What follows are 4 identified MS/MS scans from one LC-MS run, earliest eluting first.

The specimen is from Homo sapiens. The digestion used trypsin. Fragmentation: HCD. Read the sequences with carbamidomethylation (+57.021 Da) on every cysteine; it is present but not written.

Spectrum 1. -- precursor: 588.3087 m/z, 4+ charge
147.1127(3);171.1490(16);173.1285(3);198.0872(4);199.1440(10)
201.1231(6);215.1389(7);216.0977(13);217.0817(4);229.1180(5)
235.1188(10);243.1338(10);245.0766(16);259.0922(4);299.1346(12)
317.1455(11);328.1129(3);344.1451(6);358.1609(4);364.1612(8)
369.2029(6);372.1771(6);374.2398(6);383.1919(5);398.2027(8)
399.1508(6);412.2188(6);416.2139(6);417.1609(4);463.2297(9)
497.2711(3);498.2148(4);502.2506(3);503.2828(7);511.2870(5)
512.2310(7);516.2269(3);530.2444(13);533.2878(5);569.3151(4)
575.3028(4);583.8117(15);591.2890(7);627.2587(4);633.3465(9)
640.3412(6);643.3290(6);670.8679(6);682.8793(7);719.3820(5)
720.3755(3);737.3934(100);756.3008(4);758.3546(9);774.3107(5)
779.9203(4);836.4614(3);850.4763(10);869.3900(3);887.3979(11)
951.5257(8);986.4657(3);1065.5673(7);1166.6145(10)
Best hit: IEESAIDEVVVTNTIPHEVQK
Confidence in the match: confident, 99%
What each peak is: 147.1127 is y1+, 171.1490 is int(VV-CO), 173.1285 is int(VT-CO), 198.0872 is int(TN-H2O), 199.1440 is int(VV), 201.1231 is int(VT), 215.1389 is a2+, 216.0977 is int(TN), 217.0817 is int(ES), 229.1180 is int(ID), 235.1188 is int(PH), 243.1338 is b2+, 245.0766 is int(DE), 259.0922 is int(EE), 299.1346 is int(TNT-H2O), 317.1455 is int(TNT), 344.1451 is int(DEV), 358.1609 is int(IDE), 364.1612 is int(PHE), 369.2029 is y6++, 372.1771 is b3+, 374.2398 is y3+, 416.2139 is int(VTNT), 417.1609 is int(EESA), 463.2297 is int(PHEV), 502.2506 is a5+, 503.2828 is y4+, 512.2310 is b5-H2O+, 530.2444 is b5+, 533.2878 is y9++, 575.3028 is y10-NH3++, 583.8117 is y10++, 591.2890 is int(PHEVQ), 633.3465 is y11++, 640.3412 is y5+, 643.3290 is b6+, 682.8793 is y12++, 719.3820 is y6-H2O+, 737.3934 is y6+, 758.3546 is b7+, 850.4763 is y7+, 869.3900 is b8-H2O+, 887.3979 is b8+, 951.5257 is y8+, 986.4657 is b9+, 1065.5673 is y9+, 1166.6145 is y10+

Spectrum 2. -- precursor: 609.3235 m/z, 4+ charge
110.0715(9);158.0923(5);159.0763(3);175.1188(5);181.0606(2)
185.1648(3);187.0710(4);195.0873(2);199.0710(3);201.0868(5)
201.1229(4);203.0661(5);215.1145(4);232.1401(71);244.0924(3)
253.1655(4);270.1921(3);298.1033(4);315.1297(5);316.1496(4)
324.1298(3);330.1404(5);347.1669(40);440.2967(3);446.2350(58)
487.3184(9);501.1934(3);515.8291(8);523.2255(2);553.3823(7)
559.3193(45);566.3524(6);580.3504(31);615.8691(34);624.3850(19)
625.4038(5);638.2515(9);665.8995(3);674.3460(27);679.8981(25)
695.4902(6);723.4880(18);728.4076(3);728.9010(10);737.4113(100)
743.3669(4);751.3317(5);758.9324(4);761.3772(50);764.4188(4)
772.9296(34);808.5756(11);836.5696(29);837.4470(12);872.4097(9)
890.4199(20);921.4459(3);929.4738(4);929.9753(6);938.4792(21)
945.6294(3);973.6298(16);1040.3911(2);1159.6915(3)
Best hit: LRLGIAVIHGEAQDAESDLVDGR
Confidence in the match: confident, 99%
What each peak is: 110.0715 is H immonium, 158.0923 is y1-NH3+, 159.0763 is int(GE-CO), 175.1188 is y1+, 187.0710 is int(GE), 195.0873 is int(HG), 201.0868 is int(EA), 203.0661 is int(SD), 215.1145 is y2-NH3+, 232.1401 is y2+, 244.0924 is int(QD), 253.1655 is b2-NH3+, 270.1921 is b2+, 315.1297 is int(AQD), 316.1496 is int(SDL), 324.1298 is int(HGE), 330.1404 is y3-NH3+, 347.1669 is y3+, 440.2967 is b4+, 446.2350 is y4+, 487.3184 is b9++, 515.8291 is b10++, 553.3823 is b5+, 559.3193 is y5+, 580.3504 is b11++, 615.8691 is b12++, 674.3460 is y6+, 679.8981 is b13++, 695.4902 is a7+, 723.4880 is b7+, 728.4076 is b14-H2O++, 728.9010 is b14-NH3++, 737.4113 is b14++, 743.3669 is y7-H2O+, 761.3772 is y7+, 764.4188 is b15-NH3++, 772.9296 is b15++, 808.5756 is a8+, 836.5696 is b8+, 837.4470 is b16++, 872.4097 is y8-H2O+, 890.4199 is y8+, 929.4738 is b18-H2O++, 929.9753 is b18-NH3++, 938.4792 is b18++, 945.6294 is a9+, 973.6298 is b9+, 1159.6915 is b11+

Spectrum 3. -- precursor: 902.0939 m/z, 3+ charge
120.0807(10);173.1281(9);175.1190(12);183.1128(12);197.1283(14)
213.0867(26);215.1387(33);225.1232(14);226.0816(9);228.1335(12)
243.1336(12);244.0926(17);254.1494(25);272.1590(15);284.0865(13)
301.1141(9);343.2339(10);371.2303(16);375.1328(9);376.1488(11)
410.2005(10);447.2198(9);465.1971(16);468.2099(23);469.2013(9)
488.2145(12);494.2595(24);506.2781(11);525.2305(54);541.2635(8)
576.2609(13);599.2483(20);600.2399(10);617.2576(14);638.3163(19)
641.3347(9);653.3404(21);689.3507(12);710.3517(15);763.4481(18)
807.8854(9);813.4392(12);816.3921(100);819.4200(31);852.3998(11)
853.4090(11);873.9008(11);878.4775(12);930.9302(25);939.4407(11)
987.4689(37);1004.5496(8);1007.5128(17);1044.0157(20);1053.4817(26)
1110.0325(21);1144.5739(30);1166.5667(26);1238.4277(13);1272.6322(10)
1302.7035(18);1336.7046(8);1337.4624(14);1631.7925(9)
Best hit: EIENMILNDPDFQHEDLNFLTR as its M+1 isotope
Confidence in the match: probable, 90%
What each peak is: 120.0807 is F immonium, 175.1190 is y1+, 213.0867 is int(DP), 215.1387 is a2+, 225.1232 is b2-H2O+, 226.0816 is int(EN-H2O), 228.1335 is int(LN), 243.1336 is b2+, 244.0926 is int(EN), 375.1328 is int(ENM), 468.2099 is b4-H2O+, 469.2013 is b4-NH3+, 488.2145 is int(IENM), 599.2483 is b5-H2O+, 600.2399 is b5-NH3+, 617.2576 is b5+, 710.3517 is y11++, 763.4481 is y6+, 807.8854 is y13-NH3++, 816.3921 is y13++, 873.9008 is y14++, 878.4775 is y7+, 930.9302 is y15++, 987.4689 is y16++, 1007.5128 is y8+, 1044.0157 is y17++, 1144.5739 is y9+, 1166.5667 is y19++, 1272.6322 is y10+, 1631.7925 is y13+

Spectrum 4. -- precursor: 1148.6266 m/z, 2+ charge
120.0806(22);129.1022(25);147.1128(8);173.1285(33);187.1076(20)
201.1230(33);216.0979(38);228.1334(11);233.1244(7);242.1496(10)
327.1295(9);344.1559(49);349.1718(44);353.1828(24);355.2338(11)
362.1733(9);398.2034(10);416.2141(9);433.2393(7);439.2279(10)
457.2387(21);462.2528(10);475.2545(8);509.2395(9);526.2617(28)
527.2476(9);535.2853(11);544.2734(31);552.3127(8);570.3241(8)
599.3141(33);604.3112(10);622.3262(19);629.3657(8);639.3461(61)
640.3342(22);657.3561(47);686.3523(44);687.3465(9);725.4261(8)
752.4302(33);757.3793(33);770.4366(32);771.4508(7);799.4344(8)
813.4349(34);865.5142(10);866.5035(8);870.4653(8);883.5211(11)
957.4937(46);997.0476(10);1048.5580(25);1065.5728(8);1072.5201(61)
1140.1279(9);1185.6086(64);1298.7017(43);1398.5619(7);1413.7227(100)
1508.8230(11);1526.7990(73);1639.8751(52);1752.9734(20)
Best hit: SLSQQLLLDIIDSLASHISDK
Confidence in the match: confident, 99%
What each peak is: 129.1022 is y1-H2O+, 147.1128 is y1+, 173.1285 is a2+, 201.1230 is b2+, 216.0979 is int(SQ), 242.1496 is int(QL), 344.1559 is int(SQQ), 349.1718 is y3+, 355.2338 is int(QLL), 398.2034 is b4-H2O+, 416.2141 is b4+, 457.2387 is int(LSQQ), 462.2528 is y4+, 526.2617 is b5-H2O+, 527.2476 is b5-NH3+, 544.2734 is b5+, 599.3141 is y5+, 639.3461 is b6-H2O+, 640.3342 is b6-NH3+, 657.3561 is b6+, 686.3523 is y6+, 752.4302 is b7-H2O+, 757.3793 is y7+, 770.4366 is b7+, 865.5142 is b8-H2O+, 866.5035 is b8-NH3+, 870.4653 is y8+, 883.5211 is b8+, 957.4937 is y9+, 1048.5580 is y19++, 1072.5201 is y10+, 1185.6086 is y11+, 1298.7017 is y12+, 1413.7227 is y13+, 1526.7990 is y14+, 1639.8751 is y15+, 1752.9734 is y16+